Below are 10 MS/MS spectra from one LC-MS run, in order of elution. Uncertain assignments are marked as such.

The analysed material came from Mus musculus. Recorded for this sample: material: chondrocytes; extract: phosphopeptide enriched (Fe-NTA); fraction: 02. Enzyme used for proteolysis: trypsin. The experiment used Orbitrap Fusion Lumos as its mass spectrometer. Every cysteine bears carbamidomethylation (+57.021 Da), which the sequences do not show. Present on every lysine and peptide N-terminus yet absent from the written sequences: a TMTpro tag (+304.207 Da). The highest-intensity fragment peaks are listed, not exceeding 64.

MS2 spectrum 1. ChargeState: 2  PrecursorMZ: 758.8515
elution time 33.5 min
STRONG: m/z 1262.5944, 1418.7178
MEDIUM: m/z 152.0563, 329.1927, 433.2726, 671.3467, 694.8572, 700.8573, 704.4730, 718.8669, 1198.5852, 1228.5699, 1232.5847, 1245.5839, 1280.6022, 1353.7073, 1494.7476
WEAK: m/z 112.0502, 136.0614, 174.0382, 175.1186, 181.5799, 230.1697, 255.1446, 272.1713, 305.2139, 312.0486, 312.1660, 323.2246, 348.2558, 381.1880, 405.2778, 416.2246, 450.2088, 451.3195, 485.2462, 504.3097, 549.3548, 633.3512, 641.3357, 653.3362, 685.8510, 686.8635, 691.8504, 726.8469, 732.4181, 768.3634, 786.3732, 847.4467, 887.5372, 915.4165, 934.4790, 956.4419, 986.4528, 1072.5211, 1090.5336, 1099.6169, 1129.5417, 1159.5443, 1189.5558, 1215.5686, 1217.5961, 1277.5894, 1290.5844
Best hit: QAEDVSS[Phospho]SGPR (good, 85%)
Chemical formula: C52[13C]7H99N16[15N]2O26P; Calculated mass: 1515.6891 Da; Precursor mass error: -0.4 ppm; Matched intensity: 14%; Backbone bonds with an ion: 9 of 10; Source protein: FK506-binding protein 15 (Fkbp15, Q6P9Q6); Location: 1120-1130
Explained peaks: 175.1186 -> y1 | 272.1713 -> y2 | 329.1927 -> y3 | 416.2246 -> y4 | 433.2726 -> b1 | 504.3097 -> b2 | 633.3512 -> b3 | 847.4467 -> b5 | 934.4790 -> b6 | 255.1446 -> y2-17 | 312.1660 -> y3-17 | 485.2462 -> y5-98 | 671.3467 -> y7-98 | 786.3732 -> y8-98 | 915.4165 -> y9-98 | 986.4528 -> y10-98 | 1090.5336 -> b8-98 | 405.2778 -> a1 | 305.2139 -> intact tag

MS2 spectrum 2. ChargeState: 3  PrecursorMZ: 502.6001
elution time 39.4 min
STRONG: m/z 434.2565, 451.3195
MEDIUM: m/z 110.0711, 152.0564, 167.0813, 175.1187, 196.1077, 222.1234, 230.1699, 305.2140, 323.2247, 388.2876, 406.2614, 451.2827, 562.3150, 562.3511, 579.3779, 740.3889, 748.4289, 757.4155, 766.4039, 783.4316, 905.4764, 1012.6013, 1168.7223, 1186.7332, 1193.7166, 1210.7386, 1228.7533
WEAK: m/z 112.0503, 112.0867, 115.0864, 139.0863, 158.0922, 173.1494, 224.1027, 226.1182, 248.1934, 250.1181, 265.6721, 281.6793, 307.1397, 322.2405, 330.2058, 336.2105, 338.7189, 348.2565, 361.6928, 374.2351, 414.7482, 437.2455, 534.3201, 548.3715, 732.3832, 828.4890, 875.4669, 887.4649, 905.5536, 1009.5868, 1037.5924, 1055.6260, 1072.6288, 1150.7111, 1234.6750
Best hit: EQTS[Phospho]PQK (fair, 80%) / EQT[Phospho]SPQK (speculative, 20%)
Source protein: Protein ELYS (Ahctf1, Q8CJF7); Location: 1977-1983
Explained peaks for the leading candidate: 451.3195 -> y1 | 579.3779 -> y2 | 338.7189 -> y3^2 | 434.2565 -> b1 | 562.3150 -> b2 | 562.3511 -> y2-17 | 281.6793 -> y2-17^2 | 330.2058 -> y3-17^2 | 732.3832 -> b4-98 | 406.2614 -> a1 | 534.3201 -> a2 | 305.2140 -> intact tag

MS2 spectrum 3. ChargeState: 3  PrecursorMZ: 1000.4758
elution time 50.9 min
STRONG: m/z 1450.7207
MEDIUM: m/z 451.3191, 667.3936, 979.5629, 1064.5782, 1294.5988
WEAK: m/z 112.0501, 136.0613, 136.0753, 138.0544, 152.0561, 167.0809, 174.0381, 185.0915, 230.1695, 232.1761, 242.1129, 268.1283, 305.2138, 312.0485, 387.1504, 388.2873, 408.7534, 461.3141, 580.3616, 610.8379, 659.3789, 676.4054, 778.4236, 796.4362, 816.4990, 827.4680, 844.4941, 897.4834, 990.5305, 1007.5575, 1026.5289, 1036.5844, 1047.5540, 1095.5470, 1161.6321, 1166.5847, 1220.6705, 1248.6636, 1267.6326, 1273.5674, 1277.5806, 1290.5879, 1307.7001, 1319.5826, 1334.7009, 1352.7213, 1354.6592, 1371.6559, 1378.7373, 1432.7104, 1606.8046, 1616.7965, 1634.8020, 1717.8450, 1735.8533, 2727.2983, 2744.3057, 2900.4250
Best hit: RTGGPAYGPSSDPSTAS[Phospho]ETESEK (firm, 99%)
Chemical formula: C110[13C]14H198N29[15N]4O50P; Calculated mass: 2998.4054 Da; Precursor mass error: +0.1 ppm; Matched intensity: 72%; Backbone bonds with an ion: 16 of 22; Source protein: RNA-binding protein FXR2 (Fxr2, Q9WVR4); Location: 439-461
Explained peaks: 451.3191 -> y1 | 580.3616 -> y2 | 667.3936 -> y3 | 796.4362 -> y4 | 897.4834 -> y5 | 1026.5289 -> y6 | 461.3141 -> b1 | 676.4054 -> b4 | 844.4941 -> b6 | 1007.5575 -> b7 | 1064.5782 -> b8 | 1161.6321 -> b9 | 1248.6636 -> b10 | 1450.7207 -> b12 | 1634.8020 -> b14 | 1735.8533 -> b15 | 778.4236 -> y4-18 | 1095.5470 -> y7-98 | 1166.5847 -> y8-98 | 1267.6326 -> y9-98 | 1354.6592 -> y10-98 | 659.3789 -> b4-17 | 827.4680 -> b6-17 | 990.5305 -> b7-17 | 1047.5540 -> b8-17 | 1432.7104 -> b12-18 | 1616.7965 -> b14-18 | 1717.8450 -> b15-18 | 816.4990 -> a6 | 979.5629 -> a7 | 1036.5844 -> a8 | 1220.6705 -> a10 | 1606.8046 -> a14 | 167.0809 -> PS-18 internal | 185.0915 -> PS internal | 242.1129 -> GPS internal | 387.1504 -> PSSD internal | 136.0753 -> imm(Y) | 305.2138 -> intact tag

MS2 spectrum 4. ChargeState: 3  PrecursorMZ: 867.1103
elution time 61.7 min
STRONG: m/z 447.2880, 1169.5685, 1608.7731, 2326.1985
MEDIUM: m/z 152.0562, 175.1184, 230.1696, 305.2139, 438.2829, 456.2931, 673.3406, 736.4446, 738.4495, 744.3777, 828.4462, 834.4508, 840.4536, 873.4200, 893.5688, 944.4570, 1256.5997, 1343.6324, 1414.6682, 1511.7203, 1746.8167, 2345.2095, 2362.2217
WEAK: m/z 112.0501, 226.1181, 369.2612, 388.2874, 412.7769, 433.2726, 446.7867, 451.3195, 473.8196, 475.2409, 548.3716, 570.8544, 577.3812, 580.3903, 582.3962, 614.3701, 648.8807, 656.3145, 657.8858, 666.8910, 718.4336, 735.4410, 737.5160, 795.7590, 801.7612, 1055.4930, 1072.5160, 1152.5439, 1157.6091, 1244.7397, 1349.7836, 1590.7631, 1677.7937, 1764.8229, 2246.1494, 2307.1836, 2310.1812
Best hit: KSS[Phospho]PPASSPQAEAPTGGWR (firm, 99%)
Chemical formula: C98[13C]14H178N27[15N]4O37P; Calculated mass: 2598.3089 Da; Precursor mass error: +0.1 ppm; Matched intensity: 59%; Backbone bonds with an ion: 15 of 18; Source protein: G protein-coupled receptor kinase (GRK6, O70296); Location: 571-589
Explained peaks: 175.1184 -> y1 | 475.2409 -> y4 | 673.3406 -> y6 | 744.3777 -> y7 | 873.4200 -> y8 | 944.4570 -> y9 | 1072.5160 -> y10 | 1169.5685 -> y11 | 1256.5997 -> y12 | 1343.6324 -> y13 | 1414.6682 -> y14 | 1511.7203 -> y15 | 1608.7731 -> y16 | 737.5160 -> b1 | 369.2612 -> b1^2 | 412.7769 -> b2^2 | 656.3145 -> y6-17 | 1055.4930 -> y10-17 | 1152.5439 -> y11-17 | 1590.7631 -> y16-18 | 1677.7937 -> y17-98 | 1764.8229 -> y18-98 | 893.5688 -> b3-98 | 447.2880 -> b3-98^2 | 666.8910 -> b8-98^2 | 834.4508 -> precursor-98^3 | 226.1181 -> PQ internal | 305.2139 -> intact tag

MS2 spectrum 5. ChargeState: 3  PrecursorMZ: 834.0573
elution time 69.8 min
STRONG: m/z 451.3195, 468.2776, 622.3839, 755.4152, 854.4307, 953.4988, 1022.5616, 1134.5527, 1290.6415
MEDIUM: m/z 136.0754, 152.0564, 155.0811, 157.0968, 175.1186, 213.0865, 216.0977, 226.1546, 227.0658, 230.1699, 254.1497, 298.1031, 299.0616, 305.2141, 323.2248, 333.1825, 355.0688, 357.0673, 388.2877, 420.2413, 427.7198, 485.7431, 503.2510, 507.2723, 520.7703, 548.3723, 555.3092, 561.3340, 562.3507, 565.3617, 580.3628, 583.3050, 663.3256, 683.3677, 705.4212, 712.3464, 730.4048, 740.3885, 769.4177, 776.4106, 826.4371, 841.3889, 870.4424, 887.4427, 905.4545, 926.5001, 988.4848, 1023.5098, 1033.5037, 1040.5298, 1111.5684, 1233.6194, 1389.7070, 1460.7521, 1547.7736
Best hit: SDSS[Phospho]LETMENPGVM[Oxidation]GNK (tentative, 60%) / SDS[Phospho]SLETMENPGVM[Oxidation]GNK (speculative, 35%)
Source protein: Phosphatidylinositide phosphatase SAC2 (Inpp5f, Q8CDA1); Location: 827-843
Explained peaks for the leading candidate: 451.3195 -> y1 | 565.3617 -> y2 | 622.3839 -> y3 | 769.4177 -> y4 | 1022.5616 -> y7 | 870.4424 -> y13^2 | 507.2723 -> b2 | 705.4212 -> y4-64 | 663.3256 -> b4-98 | 776.4106 -> b5-98 | 905.4545 -> b6-98 | 305.2141 -> intact tag

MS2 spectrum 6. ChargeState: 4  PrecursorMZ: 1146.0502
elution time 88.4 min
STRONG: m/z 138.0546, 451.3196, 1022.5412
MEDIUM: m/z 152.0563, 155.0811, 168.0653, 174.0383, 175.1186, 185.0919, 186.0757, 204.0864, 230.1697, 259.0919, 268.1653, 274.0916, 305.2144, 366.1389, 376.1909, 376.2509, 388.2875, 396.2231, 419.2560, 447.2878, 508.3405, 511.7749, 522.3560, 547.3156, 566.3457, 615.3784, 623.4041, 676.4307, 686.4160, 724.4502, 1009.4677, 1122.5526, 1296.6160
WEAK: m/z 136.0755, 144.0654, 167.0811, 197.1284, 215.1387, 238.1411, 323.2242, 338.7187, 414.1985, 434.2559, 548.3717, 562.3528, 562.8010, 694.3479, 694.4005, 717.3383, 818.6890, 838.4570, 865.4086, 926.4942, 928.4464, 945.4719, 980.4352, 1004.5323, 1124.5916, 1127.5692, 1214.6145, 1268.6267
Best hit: NQM[Oxidation]GGSNISSPGLQPSTQLSNLGSTETLEET[Phospho]PSGSQDK (speculative, 25%) / NQM[Oxidation]GGSNISSPGLQPS[Phospho]TQLSNLGSTETLEETPSGSQDK (speculative, 15%) / NQM[Oxidation]GGSNISSPGLQPSTQLS[Phospho]NLGSTETLEETPSGSQDK (speculative, 10%) / NQM[Oxidation]GGSNISSPGLQPSTQLSNLGS[Phospho]TETLEETPSGSQDK (speculative, 10%)
Explained peaks for the leading candidate: 451.3196 -> y1 | 566.3457 -> y2 | 694.4005 -> y3 | 838.4570 -> y5 | 1022.5412 -> y7 | 511.7749 -> y7^2 | 419.2560 -> b1 | 547.3156 -> b2 | 694.3479 -> b3 | 1009.4677 -> b7 | 1122.5526 -> b8 | 1296.6160 -> b10 | 1004.5323 -> y7-18 | 945.4719 -> b7-64 | 1268.6267 -> a10 | 268.1653 -> PGL internal | 396.2231 -> PGLQ internal | 414.1985 -> QPST internal | 305.2144 -> intact tag

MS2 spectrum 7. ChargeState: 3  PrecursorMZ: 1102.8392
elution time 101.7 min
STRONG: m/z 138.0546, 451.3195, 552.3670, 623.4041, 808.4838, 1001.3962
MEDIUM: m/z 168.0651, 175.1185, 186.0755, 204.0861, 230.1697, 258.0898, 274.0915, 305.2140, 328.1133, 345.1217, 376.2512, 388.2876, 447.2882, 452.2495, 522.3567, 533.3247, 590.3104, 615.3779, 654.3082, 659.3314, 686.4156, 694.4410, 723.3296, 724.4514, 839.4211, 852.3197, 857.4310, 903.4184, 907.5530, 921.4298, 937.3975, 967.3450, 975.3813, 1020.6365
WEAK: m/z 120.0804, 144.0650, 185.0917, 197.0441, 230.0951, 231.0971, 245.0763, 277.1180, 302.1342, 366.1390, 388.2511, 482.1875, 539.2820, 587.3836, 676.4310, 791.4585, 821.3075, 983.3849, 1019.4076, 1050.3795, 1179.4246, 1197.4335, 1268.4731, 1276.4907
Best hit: M[Oxidation]SDS[Phospho]PTPCSGSSFEDTEALVNAATK (firm, 99%)
Chemical formula: C122[13C]14H219N30[15N]4O54PS2; Calculated mass: 3305.4966 Da; Precursor mass error: -0.3 ppm; Matched intensity: 54%; Backbone bonds with an ion: 13 of 24; Source protein: Transforming acidic coiled-coil-containing protein 2 (Tacc2, Q9JJG0); Location: 768-792
Explained peaks: 451.3195 -> y1 | 552.3670 -> y2 | 623.4041 -> y3 | 694.4410 -> y4 | 808.4838 -> y5 | 907.5530 -> y6 | 1020.6365 -> y7 | 452.2495 -> b1 | 539.2820 -> b2 | 654.3082 -> b3 | 821.3075 -> b4 | 1019.4076 -> b6 | 1276.4907 -> b8 | 676.4310 -> y4-18 | 791.4585 -> y5-17 | 590.3104 -> b3-64 | 723.3296 -> b4-98 | 921.4298 -> b6-98 | 1001.3962 -> b6-18 | 230.0951 -> PC-28 internal | 231.0971 -> TE internal | 245.0763 -> ED internal | 258.0898 -> PC internal | 277.1180 -> FE internal | 302.1342 -> TEA internal | 345.1217 -> PCS internal | 120.0804 -> imm(F) | 305.2140 -> intact tag

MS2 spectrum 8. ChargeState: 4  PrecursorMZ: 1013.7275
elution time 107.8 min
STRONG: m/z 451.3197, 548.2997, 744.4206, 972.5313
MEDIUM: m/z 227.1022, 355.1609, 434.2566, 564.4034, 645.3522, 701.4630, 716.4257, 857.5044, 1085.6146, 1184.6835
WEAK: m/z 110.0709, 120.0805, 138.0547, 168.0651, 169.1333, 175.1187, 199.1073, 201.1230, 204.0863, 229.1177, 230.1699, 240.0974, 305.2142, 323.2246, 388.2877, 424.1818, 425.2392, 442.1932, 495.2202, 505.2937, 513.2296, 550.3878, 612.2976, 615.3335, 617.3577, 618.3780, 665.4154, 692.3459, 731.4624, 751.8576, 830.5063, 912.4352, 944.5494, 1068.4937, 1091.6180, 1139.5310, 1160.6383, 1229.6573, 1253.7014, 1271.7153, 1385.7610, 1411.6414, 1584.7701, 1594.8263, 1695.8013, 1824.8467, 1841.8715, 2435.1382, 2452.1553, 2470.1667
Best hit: ENPVLDIVSNPEQSAVEQGDS[Phospho]NSS[Phospho]FNEHLK (speculative, 30%) / ENPVLDIVSNPEQSAVEQGDSNS[Phospho]S[Phospho]FNEHLK (speculative, 30%) / ENPVLDIVSNPEQS[Phospho]AVEQGDSNSS[Phospho]FNEHLK (speculative, 25%) / ENPVLDIVSNPEQS[Phospho]AVEQGDS[Phospho]NSSFNEHLK (speculative, 10%)
Explained peaks for the leading candidate: 451.3197 -> y1 | 564.4034 -> y2 | 701.4630 -> y3 | 830.5063 -> y4 | 944.5494 -> y5 | 1091.6180 -> y6 | 434.2566 -> b1 | 548.2997 -> b2 | 645.3522 -> b3 | 744.4206 -> b4 | 857.5044 -> b5 | 972.5313 -> b6 | 1085.6146 -> b7 | 1184.6835 -> b8 | 1271.7153 -> b9 | 1385.7610 -> b10 | 1160.6383 -> y7-98 | 1253.7014 -> b9-18 | 1594.8263 -> b12-17 | 617.3577 -> a3 | 716.4257 -> a4 | 199.1073 -> PE-28 internal | 201.1230 -> LD-28 internal | 227.1022 -> PE internal | 229.1177 -> LD internal | 355.1609 -> PEQ internal | 425.2392 -> PVLD internal | 442.1932 -> PEQS internal | 513.2296 -> PEQSA internal | 612.2976 -> PEQSAV internal | 110.0709 -> imm(H) | 120.0805 -> imm(F) | 305.2142 -> intact tag

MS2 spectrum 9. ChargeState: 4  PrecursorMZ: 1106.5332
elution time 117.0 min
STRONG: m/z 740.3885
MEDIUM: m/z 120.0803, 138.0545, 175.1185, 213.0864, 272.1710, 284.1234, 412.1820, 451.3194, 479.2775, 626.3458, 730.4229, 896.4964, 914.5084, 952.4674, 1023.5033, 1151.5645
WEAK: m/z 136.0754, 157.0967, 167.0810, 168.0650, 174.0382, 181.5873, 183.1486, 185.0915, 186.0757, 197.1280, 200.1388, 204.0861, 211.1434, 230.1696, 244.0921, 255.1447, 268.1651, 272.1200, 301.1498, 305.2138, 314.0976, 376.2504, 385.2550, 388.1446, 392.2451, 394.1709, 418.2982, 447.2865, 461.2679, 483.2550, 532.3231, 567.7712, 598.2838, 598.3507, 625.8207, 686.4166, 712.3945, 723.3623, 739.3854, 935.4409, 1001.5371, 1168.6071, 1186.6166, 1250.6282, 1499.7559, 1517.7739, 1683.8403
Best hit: SSFNPDAQVFVPIGSQDSSLSSSPS[Phospho]PSFGQSPSPTFIPR (tentative, 55%) / SSFNPDAQVFVPIGSQDSSLSSS[Phospho]PSPSFGQSPSPTFIPR (speculative, 10%) / SSFNPDAQVFVPIGSQDSSLSSSPSPS[Phospho]FGQSPSPTFIPR (speculative, 10%)
Explained peaks for the leading candidate: 175.1185 -> y1 | 272.1710 -> y2 | 385.2550 -> y3 | 532.3231 -> y4 | 730.4229 -> y6 | 914.5084 -> y8 | 1001.5371 -> y9 | 1186.6166 -> y11 | 1517.7739 -> y14 | 392.2451 -> b1 | 479.2775 -> b2 | 626.3458 -> b3 | 740.3885 -> b4 | 952.4674 -> b6 | 1023.5033 -> b7 | 1151.5645 -> b8 | 1250.6282 -> b9 | 255.1447 -> y2-17 | 896.4964 -> y8-18 | 1168.6071 -> y11-18 | 1499.7559 -> y14-18 | 1683.8403 -> y16-98 | 461.2679 -> b2-18 | 723.3623 -> b4-17 | 935.4409 -> b6-17 | 598.3507 -> a3 | 712.3945 -> a4 | 157.0967 -> SP-28 internal | 167.0810 -> SP-18 internal | 183.1486 -> PI-28 internal | 185.0915 -> SP internal | 197.1280 -> VP internal | 211.1434 -> PI internal | 213.0864 -> PD internal | 244.0921 -> QD internal | 268.1651 -> PIG internal | 284.1234 -> PDA internal | 388.1446 -> GSQD internal | 412.1820 -> PDAQ internal | 483.2550 -> PIGSQ internal | 598.2838 -> PIGSQD internal | 120.0803 -> imm(F) | 305.2138 -> intact tag

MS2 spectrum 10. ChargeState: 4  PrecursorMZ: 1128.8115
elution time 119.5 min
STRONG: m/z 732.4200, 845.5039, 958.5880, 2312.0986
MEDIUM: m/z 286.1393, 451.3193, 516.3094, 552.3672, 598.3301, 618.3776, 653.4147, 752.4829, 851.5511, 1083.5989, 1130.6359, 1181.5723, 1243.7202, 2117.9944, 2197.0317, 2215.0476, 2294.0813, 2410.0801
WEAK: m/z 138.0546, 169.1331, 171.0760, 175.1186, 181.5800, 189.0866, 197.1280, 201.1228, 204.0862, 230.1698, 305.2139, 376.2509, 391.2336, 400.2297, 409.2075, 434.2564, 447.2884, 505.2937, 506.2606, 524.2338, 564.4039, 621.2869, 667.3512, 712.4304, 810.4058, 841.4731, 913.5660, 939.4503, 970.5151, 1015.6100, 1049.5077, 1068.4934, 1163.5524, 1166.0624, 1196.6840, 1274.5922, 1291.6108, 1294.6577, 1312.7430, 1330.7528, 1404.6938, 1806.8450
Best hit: EALNIIGDISTSTVSTPVPPPVDDTWLQNTSGHS[Phospho]PTPQR (good, 95%)
Chemical formula: C187[13C]7H309N50[15N]2O69P; Calculated mass: 4511.2182 Da; Precursor mass error: -0.3 ppm; Matched intensity: 71%; Backbone bonds with an ion: 14 of 38; Source protein: Dynamin-2 (Dnm2, P39054); Location: 731-769
Explained peaks: 175.1186 -> y1 | 400.2297 -> y3 | 598.3301 -> y5 | 2410.0801 -> y21 | 434.2564 -> b1 | 505.2937 -> b2 | 618.3776 -> b3 | 732.4200 -> b4 | 845.5039 -> b5 | 958.5880 -> b6 | 1015.6100 -> b7 | 1130.6359 -> b8 | 1243.7202 -> b9 | 1330.7528 -> b10 | 667.3512 -> y6-98 | 1049.5077 -> y10-98 | 1163.5524 -> y11-98 | 1291.6108 -> y12-98 | 1404.6938 -> y13-98 | 1806.8450 -> y16-98 | 2117.9944 -> y19-98 | 2215.0476 -> y20-98 | 2312.0986 -> y21-98 | 1312.7430 -> b10-18 | 169.1331 -> PV-28 internal | 171.0760 -> ST-18 internal | 189.0866 -> ST internal | 197.1280 -> PV internal | 201.1228 -> IS internal | 286.1393 -> IGD internal | 391.2336 -> PVPP internal | 409.2075 -> PPVD internal | 506.2606 -> PPPVD internal | 524.2338 -> PPVDD internal | 621.2869 -> PPPVDD internal | 305.2139 -> intact tag